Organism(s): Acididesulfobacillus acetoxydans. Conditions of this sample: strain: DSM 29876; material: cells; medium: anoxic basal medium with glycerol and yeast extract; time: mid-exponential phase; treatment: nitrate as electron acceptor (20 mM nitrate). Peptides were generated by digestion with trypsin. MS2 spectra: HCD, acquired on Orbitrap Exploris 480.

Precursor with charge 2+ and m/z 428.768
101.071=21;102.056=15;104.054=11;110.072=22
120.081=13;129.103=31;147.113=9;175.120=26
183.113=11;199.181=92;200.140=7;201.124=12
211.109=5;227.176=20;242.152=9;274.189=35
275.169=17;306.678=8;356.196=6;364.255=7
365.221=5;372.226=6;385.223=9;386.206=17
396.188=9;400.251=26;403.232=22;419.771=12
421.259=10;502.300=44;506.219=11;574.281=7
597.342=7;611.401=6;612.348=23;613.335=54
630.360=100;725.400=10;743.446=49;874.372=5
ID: LLQVQGAK
Estimated probability: 99%
Chemical formula: C38H69N11O11
Calculated monoisotopic mass: 855.5178 Da
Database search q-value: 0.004
Protein match: CRISPR-associated protein TM1802 (DEACI_0127, A0A8S0Y048)
Peak labels:
y1 147.113
y3 275.169
y4 403.232
y5 502.300
y6 630.360
y7 743.446
y7++ 372.226
b2 227.176
y1-H2O 129.103
y2-H2O 200.140
y2-NH3 201.124
y4-H2O 385.223
y4-NH3 386.206
y6-NH3 613.335
a2 199.181
internal LQ 242.152
internal QVQ 356.196
Q immonium 101.071